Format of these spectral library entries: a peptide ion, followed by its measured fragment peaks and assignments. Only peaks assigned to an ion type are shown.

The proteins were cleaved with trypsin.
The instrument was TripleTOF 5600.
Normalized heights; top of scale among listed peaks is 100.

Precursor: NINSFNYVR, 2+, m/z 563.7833
[
72.082; 2% (imm. V)
86.096; 24% (imm. L/I)
87.054; 6% (a1)
175.115; 7% (y1)
200.136; 85% (a2)
211.106; 4% (b2-NH3)
228.136; 24% (b2)
274.191; 3% (y2)
342.165; 4% (b3)
349.154; 2% (internal NSF)
437.256; 5% (y3)
551.285; 10% (y4)
555.259; 2% (precursor-NH3^2+)
698.360; 11% (y5)
768.361; 2% (y6-NH3)
785.391; 21% (y6)
881.417; 2% (y7-H2O)
882.399; 11% (y7-NH3)
899.445; 100% (y7)
1126.572; 5% (precursor)
]
Posterior probability: 0.99

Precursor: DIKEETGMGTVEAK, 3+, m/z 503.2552
[
72.082; 5% (imm. V)
74.061; 8% (y1^2+)
84.082; 7% (imm. K-NH3)
86.097; 14% (imm. L/I)
104.053; 56% (imm. M)
147.115; 4% (y1)
201.119; 34% (a2)
218.149; 10% (y2)
229.121; 14% (b2)
329.179; 10% (y3-H2O)
347.194; 8% (y3)
387.188; 7% (b7^2+)
446.261; 13% (y4)
497.253; 8% (precursor-H2O^3+)
547.310; 11% (y5)
586.325; 21% (y6-H2O)
604.328; 100% (y6)
615.312; 8% (b5)
631.319; 4% (y12-H2O^2+)
640.306; 11% (y12^2+)
698.339; 6% (b6-H2O)
717.368; 6% (y7-H2O)
735.372; 9% (y7)
755.343; 10% (b7-H2O)
756.325; 6% (b7-NH3)
773.377; 33% (b7)
774.364; 11% (y8-H2O)
792.378; 10% (y8)
1005.488; 12% (y10-NH3)
1279.644; 13% (y12)
]
Posterior probability: 0.99

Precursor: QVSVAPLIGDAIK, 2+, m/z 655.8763
[
70.065; 14% (imm. P)
72.081; 55% (imm. V)
86.097; 28% (imm. L/I)
101.071; 12% (a1)
200.134; 81% (a2)
210.118; 19% (b2-H2O)
211.100; 13% (b2-NH3)
228.136; 33% (b2)
297.152; 31% (b3-H2O)
298.139; 19% (b3-NH3)
315.164; 11% (b3)
331.233; 16% (y3)
396.231; 13% (b4-H2O)
397.205; 29% (b4-NH3)
467.268; 12% (b5-H2O)
468.244; 21% (b5-NH3)
503.281; 26% (y5)
567.315; 12% (internal PLIGDA)
616.370; 24% (y6)
677.388; 12% (b7-H2O)
826.507; 15% (y8)
897.553; 44% (y9)
996.630; 13% (y10)
1083.622; 100% (y11)
]
Posterior probability: 0.99

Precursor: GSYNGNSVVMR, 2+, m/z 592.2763
[
117.066; 7% (a2)
145.060; 6% (b2)
175.113; 13% (y1)
278.114; 20% (internal YN)
290.109; 22% (b3-H2O)
306.159; 39% (y2)
405.138; 6% (b4-NH3)
405.232; 30% (y3)
422.154; 6% (b4)
504.302; 20% (y4)
705.382; 26% (y6)
745.371; 6% (y7-NH3)
762.330; 12% (b8-NH3)
762.390; 77% (y7)
859.433; 16% (y8-NH3)
876.443; 100% (y8)
1021.475; 9% (y9-H2O)
1022.439; 6% (y9-NH3)
1039.511; 13% (y9)
]
Posterior probability: 0.99